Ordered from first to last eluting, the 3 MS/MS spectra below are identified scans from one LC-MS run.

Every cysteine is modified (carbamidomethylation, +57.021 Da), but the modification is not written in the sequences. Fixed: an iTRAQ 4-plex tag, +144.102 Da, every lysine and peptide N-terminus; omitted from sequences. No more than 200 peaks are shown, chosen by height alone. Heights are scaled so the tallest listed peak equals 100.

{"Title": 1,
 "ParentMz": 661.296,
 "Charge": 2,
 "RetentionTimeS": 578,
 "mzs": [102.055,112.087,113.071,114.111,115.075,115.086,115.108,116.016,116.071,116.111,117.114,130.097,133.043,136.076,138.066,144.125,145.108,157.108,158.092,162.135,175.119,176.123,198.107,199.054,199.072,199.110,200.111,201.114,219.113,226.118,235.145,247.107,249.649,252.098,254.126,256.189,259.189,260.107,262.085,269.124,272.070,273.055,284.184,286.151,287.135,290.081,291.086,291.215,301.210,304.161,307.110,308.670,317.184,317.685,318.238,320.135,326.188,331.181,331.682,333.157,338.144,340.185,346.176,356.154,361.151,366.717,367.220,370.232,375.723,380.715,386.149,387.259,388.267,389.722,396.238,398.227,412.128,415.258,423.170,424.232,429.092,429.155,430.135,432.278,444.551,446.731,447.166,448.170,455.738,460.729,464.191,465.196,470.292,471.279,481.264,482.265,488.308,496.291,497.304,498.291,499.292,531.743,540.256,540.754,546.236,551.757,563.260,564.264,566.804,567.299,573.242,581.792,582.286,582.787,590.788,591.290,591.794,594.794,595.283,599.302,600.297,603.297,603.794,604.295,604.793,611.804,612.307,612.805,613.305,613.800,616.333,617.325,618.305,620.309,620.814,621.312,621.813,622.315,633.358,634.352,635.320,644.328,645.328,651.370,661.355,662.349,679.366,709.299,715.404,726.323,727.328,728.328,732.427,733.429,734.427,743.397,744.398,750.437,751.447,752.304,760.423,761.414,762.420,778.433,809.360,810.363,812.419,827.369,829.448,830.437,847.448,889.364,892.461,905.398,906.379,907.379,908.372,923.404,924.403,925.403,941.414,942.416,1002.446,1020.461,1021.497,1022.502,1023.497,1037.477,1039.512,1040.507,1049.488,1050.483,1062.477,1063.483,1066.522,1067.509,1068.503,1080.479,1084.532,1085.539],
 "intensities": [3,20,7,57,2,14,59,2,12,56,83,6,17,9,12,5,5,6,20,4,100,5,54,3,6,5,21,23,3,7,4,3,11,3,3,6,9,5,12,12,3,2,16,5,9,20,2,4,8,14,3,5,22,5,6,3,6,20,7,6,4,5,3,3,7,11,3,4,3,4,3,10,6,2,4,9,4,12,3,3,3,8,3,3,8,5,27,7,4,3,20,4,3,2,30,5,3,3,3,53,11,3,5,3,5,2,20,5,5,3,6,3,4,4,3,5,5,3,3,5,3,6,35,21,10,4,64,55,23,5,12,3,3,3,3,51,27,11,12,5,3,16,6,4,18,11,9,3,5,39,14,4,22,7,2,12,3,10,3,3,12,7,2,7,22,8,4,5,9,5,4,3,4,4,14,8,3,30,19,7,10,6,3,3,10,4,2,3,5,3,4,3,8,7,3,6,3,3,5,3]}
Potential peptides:
#1 RNT(ph)YVCER (firm, 99%)
Fragment ions:
102.055  Imm-E
112.087  Imm-R-NH3
114.111  tag reporter
115.108  tag reporter
116.111  tag reporter
117.114  tag reporter
133.043  Imm-C(cam)
136.076  Imm-Y
145.108  cleaved tag
157.108  y1-H2O
158.092  y1-NH3
175.119  y1
176.123  y1 isotope
260.107  internal VC
262.085  internal CE-CO
272.070  internal CE-H2O
286.151  y2-H2O
287.135  y2-NH3
290.081  internal CE
291.086  internal CE isotope
301.210  b1
304.161  y2
331.181  b4-H3PO4++
331.682  b4-H3PO4++ isotope
380.715  b5-H3PO4++
387.259  a2
398.227  b2-NH3
415.258  b2
423.170  internal YVC
447.166  y3-NH3
448.170  y3-NH3 isotope
460.729  b6-H3PO4++
464.191  y3
465.196  y3 isotope
498.291  b3-H3PO4
499.292  b3-H3PO4 isotope
546.236  y4-NH3
563.260  y4
564.264  y4 isotope
612.307  precursor-H3PO4++
612.805  precursor-H3PO4++ isotope
613.305  precursor-H3PO4++ 2nd isotope
613.800  precursor-H3PO4++ 3rd isotope
709.299  y5-NH3
726.323  y5
727.328  y5 isotope
728.328  y5 2nd isotope
760.423  b5-H3PO4
761.414  b5-H3PO4 isotope
762.420  b5-H3PO4 2nd isotope
809.360  y6-H3PO4
810.363  y6-H3PO4 isotope
923.404  y7-H3PO4
924.403  y7-H3PO4 isotope
925.403  y7-H3PO4 2nd isotope
1049.488  b7-H3PO4
1050.483  b7-H3PO4 isotope

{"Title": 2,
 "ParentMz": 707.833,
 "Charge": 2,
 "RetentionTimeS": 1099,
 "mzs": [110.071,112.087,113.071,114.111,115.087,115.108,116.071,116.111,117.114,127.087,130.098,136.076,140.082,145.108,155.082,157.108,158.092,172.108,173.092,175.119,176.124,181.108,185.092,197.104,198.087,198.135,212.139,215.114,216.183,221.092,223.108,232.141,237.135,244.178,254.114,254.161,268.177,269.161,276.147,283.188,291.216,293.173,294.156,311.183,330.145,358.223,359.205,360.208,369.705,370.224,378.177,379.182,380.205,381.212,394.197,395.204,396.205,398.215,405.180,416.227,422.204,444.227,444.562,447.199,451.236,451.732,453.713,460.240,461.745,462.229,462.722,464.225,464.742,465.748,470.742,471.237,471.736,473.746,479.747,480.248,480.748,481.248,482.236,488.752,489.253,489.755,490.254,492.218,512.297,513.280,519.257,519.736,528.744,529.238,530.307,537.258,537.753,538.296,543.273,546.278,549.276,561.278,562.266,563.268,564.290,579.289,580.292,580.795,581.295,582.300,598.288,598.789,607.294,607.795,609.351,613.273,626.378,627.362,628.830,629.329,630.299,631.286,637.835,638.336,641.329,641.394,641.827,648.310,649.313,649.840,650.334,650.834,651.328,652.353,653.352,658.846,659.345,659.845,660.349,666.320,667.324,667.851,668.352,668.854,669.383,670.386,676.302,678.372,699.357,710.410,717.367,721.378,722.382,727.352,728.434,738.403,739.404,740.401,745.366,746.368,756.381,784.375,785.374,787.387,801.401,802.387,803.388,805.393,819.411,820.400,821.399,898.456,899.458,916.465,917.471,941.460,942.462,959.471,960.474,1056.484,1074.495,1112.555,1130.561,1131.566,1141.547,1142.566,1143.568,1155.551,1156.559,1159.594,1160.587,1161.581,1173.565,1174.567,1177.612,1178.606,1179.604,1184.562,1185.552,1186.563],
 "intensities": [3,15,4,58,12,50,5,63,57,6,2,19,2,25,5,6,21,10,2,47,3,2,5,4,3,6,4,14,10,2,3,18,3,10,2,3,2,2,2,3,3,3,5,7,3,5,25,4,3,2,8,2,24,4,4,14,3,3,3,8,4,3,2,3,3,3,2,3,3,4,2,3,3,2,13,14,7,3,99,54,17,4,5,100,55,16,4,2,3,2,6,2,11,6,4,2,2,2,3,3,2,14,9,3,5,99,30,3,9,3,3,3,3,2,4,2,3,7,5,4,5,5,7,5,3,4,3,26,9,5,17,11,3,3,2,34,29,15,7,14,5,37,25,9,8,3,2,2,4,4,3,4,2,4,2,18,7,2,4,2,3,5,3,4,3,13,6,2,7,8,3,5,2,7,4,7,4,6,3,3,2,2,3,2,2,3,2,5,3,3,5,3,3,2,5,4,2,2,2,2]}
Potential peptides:
#1 VDGPRS(ph)PSYGR (firm, 99%)
Fragment ions:
112.087  Imm-R-NH3
114.111  tag reporter
115.108  tag reporter
116.111  tag reporter
117.114  tag reporter
127.087  internal GP-CO
136.076  Imm-Y
145.108  cleaved tag
155.082  internal GP
157.108  y1-H2O
158.092  y1-NH3
175.119  y1
176.124  y1 isotope
185.092  internal PS
215.114  y2-NH3
216.183  a1
221.092  internal YG
232.141  y2
244.178  b1
254.161  internal PR
311.183  internal GPR
359.205  b2
360.208  b2 isotope
369.705  b6-H3PO4++
378.177  y3-NH3
379.182  y3-NH3 isotope
395.204  y3
396.205  y3 isotope
398.215  b3-H2O
405.180  internal PSYG
416.227  b3
451.236  y8-H3PO4++
451.732  y8-H3PO4++ isotope
461.745  b8-H3PO4++
464.225  y4-H2O
479.747  y9-H3PO4++
480.248  y9-H3PO4++ isotope
480.748  y9-H3PO4++ 2nd isotope
481.248  y9-H3PO4++ 3rd isotope
482.236  y4
513.280  b4
537.258  y10-H3PO4++
537.753  y10-H3PO4++ isotope
561.278  y5-H2O
562.266  y5-NH3
563.268  y5-NH3 isotope
579.289  y5
580.292  y5 isotope
581.295  y5 2nd isotope
582.300  y5 3rd isotope
641.394  a5
648.310  y6-H3PO4
649.313  y6-H3PO4 isotope
652.353  b5-NH3
653.352  b5-NH3 isotope
658.846  precursor-H3PO4++
659.345  precursor-H3PO4++ isotope
659.845  precursor-H3PO4++ 2nd isotope
660.349  precursor-H3PO4++ 3rd isotope
669.383  b5
670.386  b5 isotope
738.403  b6-H3PO4
739.404  b6-H3PO4 isotope
740.401  b6-H3PO4 2nd isotope
1142.566  b10-H3PO4
1143.568  b10-H3PO4 isotope

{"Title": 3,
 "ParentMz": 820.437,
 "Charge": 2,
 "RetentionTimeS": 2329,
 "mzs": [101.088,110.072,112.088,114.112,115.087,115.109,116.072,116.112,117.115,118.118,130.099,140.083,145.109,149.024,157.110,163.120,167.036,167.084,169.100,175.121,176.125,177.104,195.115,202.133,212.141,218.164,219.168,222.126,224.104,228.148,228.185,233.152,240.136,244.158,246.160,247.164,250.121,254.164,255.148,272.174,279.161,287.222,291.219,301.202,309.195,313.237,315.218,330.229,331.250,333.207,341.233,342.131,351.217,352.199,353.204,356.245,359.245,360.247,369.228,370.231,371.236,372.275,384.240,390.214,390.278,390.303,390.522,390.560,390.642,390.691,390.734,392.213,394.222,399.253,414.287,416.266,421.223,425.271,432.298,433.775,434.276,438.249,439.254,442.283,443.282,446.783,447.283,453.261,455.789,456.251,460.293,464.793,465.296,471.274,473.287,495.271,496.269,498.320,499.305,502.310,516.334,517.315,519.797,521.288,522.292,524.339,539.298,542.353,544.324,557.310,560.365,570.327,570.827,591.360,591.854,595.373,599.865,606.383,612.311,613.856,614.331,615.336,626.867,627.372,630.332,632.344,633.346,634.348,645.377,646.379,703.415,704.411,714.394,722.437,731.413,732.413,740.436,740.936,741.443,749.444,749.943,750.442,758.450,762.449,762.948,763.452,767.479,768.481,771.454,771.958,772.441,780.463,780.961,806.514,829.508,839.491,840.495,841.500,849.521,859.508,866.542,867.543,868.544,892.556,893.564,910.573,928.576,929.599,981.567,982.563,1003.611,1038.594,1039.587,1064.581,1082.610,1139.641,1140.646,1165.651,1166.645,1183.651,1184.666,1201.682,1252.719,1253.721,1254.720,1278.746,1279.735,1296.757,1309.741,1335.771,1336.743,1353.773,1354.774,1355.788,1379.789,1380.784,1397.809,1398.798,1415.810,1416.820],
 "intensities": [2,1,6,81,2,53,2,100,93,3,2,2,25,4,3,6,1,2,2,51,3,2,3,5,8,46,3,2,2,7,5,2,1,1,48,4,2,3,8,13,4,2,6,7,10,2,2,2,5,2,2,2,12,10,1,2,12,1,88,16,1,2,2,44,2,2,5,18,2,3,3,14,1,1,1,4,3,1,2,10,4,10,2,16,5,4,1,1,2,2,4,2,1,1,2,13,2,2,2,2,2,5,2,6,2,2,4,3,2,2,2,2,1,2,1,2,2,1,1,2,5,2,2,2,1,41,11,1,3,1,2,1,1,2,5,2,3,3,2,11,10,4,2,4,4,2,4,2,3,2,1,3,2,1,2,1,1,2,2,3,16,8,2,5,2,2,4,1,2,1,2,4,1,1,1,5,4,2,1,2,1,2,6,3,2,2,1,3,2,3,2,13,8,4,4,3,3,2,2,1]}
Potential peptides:
#1 TLTGDVKTS(ph)PPR (good, 85%)
#2 TLTGDVKT(ph)SPPR (speculative, 10%)
These differ only in where the modification sits.
Fragment ions, taking the likeliest candidate:
112.088  Imm-R-NH3
114.112  tag reporter
115.109  tag reporter
116.112  tag reporter
117.115  tag reporter
118.118  tag reporter isotope
145.109  cleaved tag
157.110  y1-H2O
175.121  y1
176.125  y1 isotope
195.115  internal PP
218.164  a1
219.168  a1 isotope
246.160  b1
247.164  b1 isotope
254.164  y2-H2O
255.148  y2-NH3
272.174  y2
331.250  a2
341.233  b2-H2O
351.217  y3-H2O
352.199  y3-NH3
353.204  y3-NH3 isotope
359.245  b2
360.247  b2 isotope
369.228  y3
370.231  y3 isotope
371.236  y3 2nd isotope
372.275  internal VK
432.298  a3
438.249  y4-H3PO4
439.254  y4-H3PO4 isotope
442.283  b3-H2O
443.282  b3-H2O isotope
455.789  y7-H3PO4++
460.293  b3
499.305  b4-H2O
502.310  b7++
517.315  b4
539.298  y5-H3PO4
544.324  b8-NH3++
614.331  b5-H2O
615.336  b5-H2O isotope
632.344  b5
633.346  b5 isotope
634.348  b5 2nd isotope
703.415  a6
704.411  a6 isotope
731.413  b6
732.413  b6 isotope
771.454  precursor-H3PO4++
771.958  precursor-H3PO4++ isotope
910.573  y7-H3PO4
1003.611  b7
1082.610  y9-H3PO4
1296.757  y11-H3PO4

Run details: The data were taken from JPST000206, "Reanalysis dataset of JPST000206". The biological material was derived from Homo sapiens. Experimental condition: strain: HCT116; material: cells; extract: IMAC phosphopeptide enrichment; itraq mix: metastatic clone (116, 117) and non-metastatic parent clone (114, 115). Protease used: trypsin. MS used: LTQ Orbitrap Velos.